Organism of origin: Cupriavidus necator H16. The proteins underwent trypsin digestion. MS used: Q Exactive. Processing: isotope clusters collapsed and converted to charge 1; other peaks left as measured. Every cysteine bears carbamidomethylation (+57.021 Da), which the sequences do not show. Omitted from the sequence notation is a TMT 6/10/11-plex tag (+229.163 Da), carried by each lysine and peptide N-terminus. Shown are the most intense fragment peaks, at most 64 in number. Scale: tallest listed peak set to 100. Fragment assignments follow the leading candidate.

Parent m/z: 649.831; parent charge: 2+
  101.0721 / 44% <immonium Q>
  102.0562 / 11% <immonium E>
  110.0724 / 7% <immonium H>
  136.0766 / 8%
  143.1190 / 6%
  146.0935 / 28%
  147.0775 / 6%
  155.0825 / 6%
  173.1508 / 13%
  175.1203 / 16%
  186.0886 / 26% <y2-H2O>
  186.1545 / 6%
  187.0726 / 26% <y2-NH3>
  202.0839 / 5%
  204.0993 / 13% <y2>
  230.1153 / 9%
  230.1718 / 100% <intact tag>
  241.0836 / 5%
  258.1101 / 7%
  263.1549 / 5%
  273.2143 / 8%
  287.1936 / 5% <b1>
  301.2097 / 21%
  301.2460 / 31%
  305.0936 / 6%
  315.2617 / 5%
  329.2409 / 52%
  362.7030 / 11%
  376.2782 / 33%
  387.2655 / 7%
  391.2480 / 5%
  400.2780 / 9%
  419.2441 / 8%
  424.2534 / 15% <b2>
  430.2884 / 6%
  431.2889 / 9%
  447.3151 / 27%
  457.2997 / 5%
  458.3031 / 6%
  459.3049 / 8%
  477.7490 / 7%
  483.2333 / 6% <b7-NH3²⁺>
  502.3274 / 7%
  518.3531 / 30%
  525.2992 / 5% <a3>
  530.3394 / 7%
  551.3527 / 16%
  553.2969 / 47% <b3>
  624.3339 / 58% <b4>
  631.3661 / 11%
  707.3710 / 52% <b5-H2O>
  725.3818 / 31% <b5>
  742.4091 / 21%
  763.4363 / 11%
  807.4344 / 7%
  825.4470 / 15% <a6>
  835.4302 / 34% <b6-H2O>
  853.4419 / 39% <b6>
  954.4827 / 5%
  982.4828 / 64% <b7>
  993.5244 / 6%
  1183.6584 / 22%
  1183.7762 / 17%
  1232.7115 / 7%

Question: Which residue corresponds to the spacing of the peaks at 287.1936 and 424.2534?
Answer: The spacing comes out at 137.0598. That corresponds to histidine (H), residue mass 137.0589.

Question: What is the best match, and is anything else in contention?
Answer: GHEATQEIQG 99%

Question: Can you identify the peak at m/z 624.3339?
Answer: Identity of m/z 624.3339: b4 - the first 4 residues (GHEA), charge 1+.

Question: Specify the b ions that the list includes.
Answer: b1, b2, b3, b4, b5, b6 and b7.